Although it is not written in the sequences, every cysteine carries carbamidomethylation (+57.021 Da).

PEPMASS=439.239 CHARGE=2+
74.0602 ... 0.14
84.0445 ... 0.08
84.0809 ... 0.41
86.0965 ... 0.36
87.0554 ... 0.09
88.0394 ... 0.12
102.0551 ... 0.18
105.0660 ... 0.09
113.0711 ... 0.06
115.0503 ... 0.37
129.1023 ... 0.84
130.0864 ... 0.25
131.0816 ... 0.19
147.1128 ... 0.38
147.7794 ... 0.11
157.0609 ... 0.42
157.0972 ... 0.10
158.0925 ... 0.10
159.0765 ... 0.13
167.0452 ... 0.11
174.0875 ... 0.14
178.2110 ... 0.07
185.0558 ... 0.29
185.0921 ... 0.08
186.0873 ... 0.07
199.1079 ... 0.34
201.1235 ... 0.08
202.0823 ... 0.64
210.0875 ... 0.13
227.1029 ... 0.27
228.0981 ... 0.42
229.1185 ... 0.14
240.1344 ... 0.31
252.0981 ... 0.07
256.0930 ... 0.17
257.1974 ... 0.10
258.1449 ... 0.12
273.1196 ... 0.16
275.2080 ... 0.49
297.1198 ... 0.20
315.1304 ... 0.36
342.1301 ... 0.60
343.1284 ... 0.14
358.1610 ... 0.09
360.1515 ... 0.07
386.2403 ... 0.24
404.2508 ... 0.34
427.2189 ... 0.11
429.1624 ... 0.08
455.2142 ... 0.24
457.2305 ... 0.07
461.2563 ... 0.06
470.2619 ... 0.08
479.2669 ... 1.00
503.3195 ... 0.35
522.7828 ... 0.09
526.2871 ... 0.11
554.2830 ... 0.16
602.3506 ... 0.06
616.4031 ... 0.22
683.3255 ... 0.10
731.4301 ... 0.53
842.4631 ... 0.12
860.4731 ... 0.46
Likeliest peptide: (ac)-NAVFEKK
Confidence: 0.90
Also possible: none found
Molecular formula: C40H64N10O12; Monoisotopic mass: 876.4705 Da; Backbone bonds with an ion: 5 of 6; Precursor neutral mass: 876.463 Da
Fragment matches: immonium E-H2O = 84.0445 | immonium K-NH3 = 84.0809 | immonium N = 87.0554 | immonium E = 102.0551 | y1-H2O+ = 129.1023 | y1-NH3+ = 130.0864 | y1+ = 147.1128 | b1+ = 157.0609 | b2-H2O+ = 210.0875 | b2+ = 228.0981 | y2-H2O+ = 257.1974 | y2+ = 275.2080 | y3-H2O+ = 386.2403 | y3+ = 404.2508

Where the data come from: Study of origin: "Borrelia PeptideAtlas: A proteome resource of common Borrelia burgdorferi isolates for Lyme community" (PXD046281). organism=Borreliella burgdorferi. Cultured spirochetes; membrane proteins enriched by surface biotinylation, total proteome fractionated by high pH reversed-phase chromatography; tryptic digests analysed by LC-MS/MS (Q Exactive and other instruments). Sample conditions: run type: fraction series; strain: B31-5A4; extract: total proteome, high pH reversed-phase fractionation; fraction: fraction 7.